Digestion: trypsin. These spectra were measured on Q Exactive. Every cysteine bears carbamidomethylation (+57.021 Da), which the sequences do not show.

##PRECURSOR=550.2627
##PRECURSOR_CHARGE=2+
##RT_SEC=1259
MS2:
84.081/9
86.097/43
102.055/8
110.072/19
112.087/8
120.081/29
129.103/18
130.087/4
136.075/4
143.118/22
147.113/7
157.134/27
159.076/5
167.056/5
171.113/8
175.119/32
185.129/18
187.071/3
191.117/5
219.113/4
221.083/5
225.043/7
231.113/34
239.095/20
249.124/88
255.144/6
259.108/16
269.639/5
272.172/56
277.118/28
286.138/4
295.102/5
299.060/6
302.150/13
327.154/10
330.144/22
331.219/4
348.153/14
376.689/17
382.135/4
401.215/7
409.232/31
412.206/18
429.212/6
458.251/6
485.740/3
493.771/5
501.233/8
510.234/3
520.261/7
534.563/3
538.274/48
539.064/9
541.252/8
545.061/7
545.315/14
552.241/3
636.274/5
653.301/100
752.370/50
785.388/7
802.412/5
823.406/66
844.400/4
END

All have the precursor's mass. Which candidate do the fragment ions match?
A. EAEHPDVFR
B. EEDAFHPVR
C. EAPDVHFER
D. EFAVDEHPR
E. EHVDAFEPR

The peptide is EFAVDEHPR (D).

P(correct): 99%
Identified fragments:
  102.055 a1
  110.072 Imm-H
  112.087 Imm-R-NH3
  120.081 Imm-F
  143.118 int. AV-CO
  171.113 int. AV
  175.119 y1
  191.117 int. FA-CO
  219.113 int. FA
  249.124 a2
  255.144 y2-NH3
  259.108 b2-H2O
  269.639 y4²⁺
  272.172 y2
  277.118 b2
  286.138 int. AVD
  327.154 y5²⁺
  330.144 b3-H2O
  348.153 b3
  376.689 y6²⁺
  382.135 int. DEH
  409.232 y3
  412.206 y7²⁺
  429.212 b4-H2O
  485.740 y8²⁺
  520.261 y4-H2O
  538.274 y4
  541.252 precursor-H2O²⁺
  636.274 y5-NH3
  653.301 y5
  752.370 y6
  823.406 y7